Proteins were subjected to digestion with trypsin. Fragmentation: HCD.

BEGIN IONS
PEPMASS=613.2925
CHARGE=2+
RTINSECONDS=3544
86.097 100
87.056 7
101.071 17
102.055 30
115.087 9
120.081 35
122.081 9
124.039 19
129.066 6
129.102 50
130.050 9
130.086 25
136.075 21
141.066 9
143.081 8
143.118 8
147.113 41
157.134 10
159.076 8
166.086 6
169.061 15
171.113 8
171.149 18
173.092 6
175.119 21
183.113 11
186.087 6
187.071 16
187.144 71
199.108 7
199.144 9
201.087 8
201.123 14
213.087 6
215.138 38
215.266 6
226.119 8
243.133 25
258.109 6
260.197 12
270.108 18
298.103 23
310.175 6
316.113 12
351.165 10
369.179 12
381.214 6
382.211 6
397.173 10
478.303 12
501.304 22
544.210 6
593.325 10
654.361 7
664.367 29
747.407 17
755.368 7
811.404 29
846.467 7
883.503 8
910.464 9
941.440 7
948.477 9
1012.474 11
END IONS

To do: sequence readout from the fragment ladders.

At charge 2+, a precursor m/z of 613.2925 gives a neutral mass of 1224.570 Da.

y ions, from the C-terminus, starting at water plus a proton (19.018):
y1 147.113: +128.095 = K
y2 260.197: +113.084 = L/I
y4 478.303: +218.106 = a gap (could be A + F, in either order)
y5 593.325: +115.022 = D
y6 664.367: +71.042 = A
y7 811.404: +147.037 = M(+15.99)
y8 910.464: +99.060 = V
From the last y ion to the intact peptide (MH+): 315.11 = a gap (could be E + W, in either order)

b-ion series, N-terminus onward, starting at 1.007 (a proton):
b(n) 187.071: +186.064 = a gap (could be W, or A + D, or E + G, in either order)
b(n) 316.113: +129.042 = E

Result: <gap 186.064>EVM(ox)AD<gap 218.106>LK, incomplete where a mass is shown. L = Leu or Ile.

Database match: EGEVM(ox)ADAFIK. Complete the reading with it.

EG weighs 186.064, for the gap of 186.064.
AF weighs 218.106, for the gap of 218.106.
Whole peptide: calculated 1224.570 Da, measured 1224.570.

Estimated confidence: very high, 99%
Marked peaks: 147.113 y1 | 260.197 y2 | 478.303 y4 | 593.325 y5 | 664.367 y6 | 811.404 y7 | 910.464 y8 | 187.071 b2 | 316.113 b3 | 129.102 y1-H2O | 130.086 y1-NH3 | 747.407 y7-CH4SO | 846.467 y8-CH4SO | 169.061 b2-H2O | 298.103 b3-H2O | 397.173 b4-H2O | 544.210 b5-H2O | 102.055 a1 | 159.076 a2 | 258.109 ADA internal | 86.097 immonium L/I | 120.081 immonium F